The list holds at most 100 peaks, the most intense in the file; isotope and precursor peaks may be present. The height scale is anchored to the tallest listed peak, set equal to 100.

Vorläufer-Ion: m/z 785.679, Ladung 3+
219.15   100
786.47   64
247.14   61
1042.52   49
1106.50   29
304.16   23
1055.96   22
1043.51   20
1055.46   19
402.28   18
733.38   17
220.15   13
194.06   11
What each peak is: a2 (219.15); b2 (247.14); y9 (1106.50); b3 (304.16); y3 (402.28); y6 (733.38); a2 M+1 (220.15)
Candidate: FVGLAC[+57.0215]DEDNQPEM[+15.9949]SEDRVK
Estimated probability: 0.90
Competing matches: n/a
Elemental formula: C96H151N27O38S2; Cleavages seen: 5 of 19; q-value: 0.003; Residues whose order the peaks leave open: F1-V2, L4-Q11, P12-M14, S15-D17, R18-K20

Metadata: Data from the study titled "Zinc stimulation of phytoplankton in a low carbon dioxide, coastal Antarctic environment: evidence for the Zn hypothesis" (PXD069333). The proteins underwent trypsin digestion. Recorded on Orbitrap Fusion.